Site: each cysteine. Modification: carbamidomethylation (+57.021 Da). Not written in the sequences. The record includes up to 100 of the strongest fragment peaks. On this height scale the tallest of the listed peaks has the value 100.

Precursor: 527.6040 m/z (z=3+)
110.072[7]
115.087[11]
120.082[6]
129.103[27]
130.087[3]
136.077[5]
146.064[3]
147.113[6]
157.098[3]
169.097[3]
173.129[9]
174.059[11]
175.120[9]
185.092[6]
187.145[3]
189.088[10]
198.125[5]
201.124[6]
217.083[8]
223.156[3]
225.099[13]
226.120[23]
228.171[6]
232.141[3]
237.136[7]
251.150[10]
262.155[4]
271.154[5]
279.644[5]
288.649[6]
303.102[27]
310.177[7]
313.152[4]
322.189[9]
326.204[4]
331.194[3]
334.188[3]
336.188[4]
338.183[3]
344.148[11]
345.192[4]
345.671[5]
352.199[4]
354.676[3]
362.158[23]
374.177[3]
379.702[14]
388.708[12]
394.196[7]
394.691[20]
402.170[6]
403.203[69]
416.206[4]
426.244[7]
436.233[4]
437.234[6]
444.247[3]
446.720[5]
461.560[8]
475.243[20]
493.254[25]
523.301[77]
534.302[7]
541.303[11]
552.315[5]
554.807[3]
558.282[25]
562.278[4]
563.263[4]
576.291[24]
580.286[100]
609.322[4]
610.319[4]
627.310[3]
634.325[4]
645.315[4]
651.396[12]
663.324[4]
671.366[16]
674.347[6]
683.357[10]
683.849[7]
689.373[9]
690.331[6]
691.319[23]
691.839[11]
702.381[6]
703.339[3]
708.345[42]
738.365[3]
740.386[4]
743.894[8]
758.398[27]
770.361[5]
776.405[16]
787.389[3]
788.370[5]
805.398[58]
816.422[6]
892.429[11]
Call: SHHLTISPQSGNFR [almost certain, 99%]
Modifications: none | Chemical formula: C68H105N23O21 | Monoisotopic mass: 1579.7855 Da | Intensity explained: 65% | Bonds covered: 12 of 13 | Source protein: Polyadenylate-binding protein-interacting protein 1 (PAIP1, Q9H074) | Position in protein: 226-239 | Species: Homo sapiens | Stretches of unproven order: S1-H2
Ions assigned: 580.286 is y5 | 403.203 is y7 2+ | 805.398 is y7 | 708.345 is y6 | 758.398 is b7-H2O | 493.254 is y4 | 558.282 is b5-H2O | 576.291 is b5 | 362.158 is b3 | 226.120 is internal PQ | 691.319 is y6-NH3 | 394.691 is y7-NH3 2+ | 475.243 is b4 | 776.405 is b7 | 671.366 is b6-H2O | 379.702 is b7-H2O 2+ | 225.099 is b2 | 388.708 is b7 2+ | 892.429 is y8 | 344.148 is b3-H2O | 251.150 is internal HL | 322.189 is y2 | 173.129 is internal IS-CO | 689.373 is b6 | 175.120 is y1 | 394.196 is y7-H2O 2+ | 110.072 is imm(H) | 120.082 is imm(F) | 288.649 is b5 2+ | 690.331 is y6-H2O | 185.092 is internal SP | 201.124 is internal IS | 437.234 is b8 2+ | 279.644 is b5-H2O 2+ | 788.370 is y7-NH3 | 446.720 is y8 2+ | 345.671 is y6-H2O 2+ | 198.125 is internal PQ-CO | 345.192 is b6 2+ | 563.263 is y5-NH3 | 352.199 is internal HLT | 313.152 is internal SPQ | 436.233 is y3 | 336.188 is b6-H2O 2+ | 562.278 is y5-H2O | 334.188 is internal HLT-H2O | 223.156 is internal HL-CO | 354.676 is y6 2+ | 787.389 is y7-H2O | 157.098 is internal SP-CO

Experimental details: The sample was sourced from Homo sapiens. Which fragmentation method? HCD.